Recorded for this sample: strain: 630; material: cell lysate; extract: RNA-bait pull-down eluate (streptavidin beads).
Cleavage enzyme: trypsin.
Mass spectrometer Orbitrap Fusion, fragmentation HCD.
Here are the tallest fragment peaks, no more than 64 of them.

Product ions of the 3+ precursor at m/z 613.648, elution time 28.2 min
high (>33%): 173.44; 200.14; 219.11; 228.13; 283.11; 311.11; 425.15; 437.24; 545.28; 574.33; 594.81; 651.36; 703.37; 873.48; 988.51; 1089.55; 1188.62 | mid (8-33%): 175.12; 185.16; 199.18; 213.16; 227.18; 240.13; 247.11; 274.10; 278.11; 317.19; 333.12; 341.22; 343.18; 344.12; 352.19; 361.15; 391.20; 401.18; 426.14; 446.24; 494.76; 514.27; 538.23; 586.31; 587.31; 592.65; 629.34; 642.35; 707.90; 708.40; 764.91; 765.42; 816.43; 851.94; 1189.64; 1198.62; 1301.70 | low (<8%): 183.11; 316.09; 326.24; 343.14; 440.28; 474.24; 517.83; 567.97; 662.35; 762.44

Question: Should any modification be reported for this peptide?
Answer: Yes, namely oxidation on M1.

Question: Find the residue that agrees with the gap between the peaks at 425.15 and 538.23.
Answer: For a gap of 113.08, the match is leucine or isoleucine (L/I), with residue mass 113.08.

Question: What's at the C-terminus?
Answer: Arginine, symbol R.

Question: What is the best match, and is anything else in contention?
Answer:
1. M(+15.99)YNILVTDGIEKEAAR, 99%

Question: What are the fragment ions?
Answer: {"y1": 175.12, "y3": 317.19, "y4": 446.24, "y5": 574.33, "y6": 703.37, "y6^2": 352.19, "y8": 873.48, "y8^2": 437.24, "y9": 988.51, "y9^2": 494.76, "y10": 1089.55, "y10^2": 545.28, "y11": 1188.62, "y11^2": 594.81, "y12": 1301.70, "y12^2": 651.36, "y13^2": 707.90, "y14^2": 764.91, "b2": 311.11, "b3": 425.15, "b4": 538.23, "y6-H2O^2": 343.18, "y11-NH3^2": 586.31, "y12-H2O^2": 642.35, "b2-CH4SO": 247.11, "b3-CH4SO": 361.15, "b4-CH4SO": 474.24, "b5-CH4SO": 587.31, "a2": 283.11, "int LV-CO": 185.16, "int IL-CO": 199.18, "int NI-CO": 200.14, "int LV": 213.16, "int IL": 227.18, "int NI": 228.13, "int YN": 278.11, "int NIL": 341.22, "int YNI": 391.20, "int NILV": 440.28, "y13^2 13C": 708.40, "y14^2 13C": 765.42}

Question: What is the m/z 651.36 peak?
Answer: m/z 651.36 is y12^2: the last 12 residues (LVTDGIEKEAAR), charge 2+.